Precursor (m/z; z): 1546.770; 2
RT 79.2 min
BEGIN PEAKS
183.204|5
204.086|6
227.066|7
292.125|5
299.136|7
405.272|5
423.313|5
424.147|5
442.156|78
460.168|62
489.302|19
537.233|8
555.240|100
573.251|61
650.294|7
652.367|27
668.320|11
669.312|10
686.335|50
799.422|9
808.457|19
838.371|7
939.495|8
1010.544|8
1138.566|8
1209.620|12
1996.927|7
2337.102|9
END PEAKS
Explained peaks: 489.30: y5; 652.37: y6; 808.46: y8; 939.50: y9; 1010.54: y10; 1209.62: y12; 460.17: b4; 573.25: b5; 686.34: b6; 799.42: b7; 1138.57: y23-H2O 2+; 227.07: b2-H2O; 442.16: b4-H2O; 555.24: b5-H2O; 668.32: b6-H2O; 669.31: b6-NH3; 299.14: internal PSN
Hits:
1. (+42.01)-DSNTILLPSNPGDVTSMVAQAMGVYGALTK 40%

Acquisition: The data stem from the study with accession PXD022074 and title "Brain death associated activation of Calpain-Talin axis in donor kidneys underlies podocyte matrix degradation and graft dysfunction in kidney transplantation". The sample originates from Homo sapiens. Sample details: run type: fraction series; material: kidney cortex biopsy, pooled; fraction: gel slice 16. Peptides were produced with trypsin as the protease. Instrument of acquisition: Q Exactive HF.